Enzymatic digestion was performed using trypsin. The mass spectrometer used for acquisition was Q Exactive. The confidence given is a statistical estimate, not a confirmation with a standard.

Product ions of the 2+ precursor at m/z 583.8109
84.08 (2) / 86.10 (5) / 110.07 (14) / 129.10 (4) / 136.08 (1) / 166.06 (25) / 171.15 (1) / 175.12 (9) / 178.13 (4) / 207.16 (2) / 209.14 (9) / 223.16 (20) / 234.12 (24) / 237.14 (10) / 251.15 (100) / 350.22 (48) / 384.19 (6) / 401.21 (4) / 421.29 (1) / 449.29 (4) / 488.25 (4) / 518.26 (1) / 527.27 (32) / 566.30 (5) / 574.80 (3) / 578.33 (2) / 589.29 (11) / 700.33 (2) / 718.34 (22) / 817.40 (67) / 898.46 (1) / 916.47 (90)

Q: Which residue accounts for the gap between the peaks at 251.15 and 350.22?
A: The gap is 99.07, which matches valine (V), residue mass 99.07.

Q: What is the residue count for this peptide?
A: 10 residues in total.

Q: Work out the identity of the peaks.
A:
86.10 L/I immonium
110.07 H immonium
175.12 y1
209.14 HV-CO internal
223.16 a2
237.14 HV internal
251.15 b2
350.22 b3
384.19 y3-NH3
401.21 y3
421.29 a4
449.29 b4
488.25 y4
518.26 y9-H2O^2
527.27 y9^2
578.33 b5
589.29 y5
718.34 y6
817.40 y7
898.46 y8-H2O
916.47 y8

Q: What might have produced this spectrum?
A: {"LHVVETSPER": "99%"}

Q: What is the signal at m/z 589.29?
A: The peak at m/z 589.29 comes from y5, that is, the last 5 residues (TSPER), charge 1+.

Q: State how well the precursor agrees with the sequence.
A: A theoretical m/z of 583.8118 puts the error at -1.6 ppm.